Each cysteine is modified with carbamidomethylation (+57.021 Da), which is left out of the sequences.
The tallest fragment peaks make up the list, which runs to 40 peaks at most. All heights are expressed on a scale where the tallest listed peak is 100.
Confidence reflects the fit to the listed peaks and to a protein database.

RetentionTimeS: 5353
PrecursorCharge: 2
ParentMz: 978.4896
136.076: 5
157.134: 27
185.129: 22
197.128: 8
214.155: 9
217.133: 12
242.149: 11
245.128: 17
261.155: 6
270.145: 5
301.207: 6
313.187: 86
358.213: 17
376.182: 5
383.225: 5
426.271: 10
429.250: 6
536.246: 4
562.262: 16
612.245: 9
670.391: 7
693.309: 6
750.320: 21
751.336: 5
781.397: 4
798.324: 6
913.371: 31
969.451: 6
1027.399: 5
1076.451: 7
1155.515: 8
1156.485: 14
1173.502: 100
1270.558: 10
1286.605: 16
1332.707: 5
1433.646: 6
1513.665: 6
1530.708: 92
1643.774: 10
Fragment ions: 136.076 [immonium Y] | 157.134 [a2+] | 185.129 [b2+] | 214.155 [int IQ-CO] | 217.133 [int PF-CO] | 242.149 [int IQ] | 245.128 [int PF] | 261.155 [y2+] | 313.187 [b3+] | 358.213 [int LPF] | 376.182 [y3+] | 426.271 [b4+] | 562.262 [y4+] | 612.245 [int PYYGM] | 670.391 [b6+] | 693.309 [y5+] | 750.320 [y6+] | 798.324 [int PYYGMW] | 1076.451 [y8+] | 1156.485 [y9-NH3+] | 1173.502 [y9+] | 1433.646 [y11+] | 1513.665 [y12-NH3+] | 1530.708 [y12+] | 1643.774 [y13+]
Sequence: AIQLPFLPYYGMWDNK [99%]
PTMs: none; Formula: C95H134N20O23S; Cleavages seen: 12 of 15; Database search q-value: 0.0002; Source protein: Carboxy-processing protease (PBR_0012, D8DXI2); Location: 178-193; Organism: Segatella baroniae; Order not fixed by the main ion series: A1-I2, N15-K16

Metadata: The biological source of the sample is Segatella baroniae B14. Conditions of this sample: strain: B14; material: cells; medium: M2-B. Enzymatic digestion was performed using trypsin. Mass spectrometer: Q Exactive HF. Fragmentation method: HCD.